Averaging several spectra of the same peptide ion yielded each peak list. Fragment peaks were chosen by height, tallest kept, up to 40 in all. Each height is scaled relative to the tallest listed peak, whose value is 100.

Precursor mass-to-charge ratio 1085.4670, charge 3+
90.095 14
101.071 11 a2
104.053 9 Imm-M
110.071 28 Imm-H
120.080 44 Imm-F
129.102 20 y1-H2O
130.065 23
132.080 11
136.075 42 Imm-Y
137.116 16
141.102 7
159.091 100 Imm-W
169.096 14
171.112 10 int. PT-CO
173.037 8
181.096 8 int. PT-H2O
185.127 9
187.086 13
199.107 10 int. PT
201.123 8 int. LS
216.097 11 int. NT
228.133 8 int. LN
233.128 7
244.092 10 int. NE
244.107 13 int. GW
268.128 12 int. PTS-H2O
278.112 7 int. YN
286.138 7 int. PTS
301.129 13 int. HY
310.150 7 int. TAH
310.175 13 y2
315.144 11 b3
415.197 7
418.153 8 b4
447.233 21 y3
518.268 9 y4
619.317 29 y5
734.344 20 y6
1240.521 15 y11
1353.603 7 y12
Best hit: AGWCADYNEPTSFLNTMLSNSSMN[Deamidated]TAHYK (highly likely)
PTMs: deamidation on N24; Molecular formula: C140H204N36O48S3; Calculated mass: 3253.3791 Da; Protein match: Periplasmic oligopeptide-binding protein OppA (oppA, P23843); Organism: Escherichia coli; Order not fixed by the main ion series: A1-W3, A5-M17, S19-M23, Y28-K29

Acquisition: Sample: Escherichia coli. MS/MS fragmentation: HCD.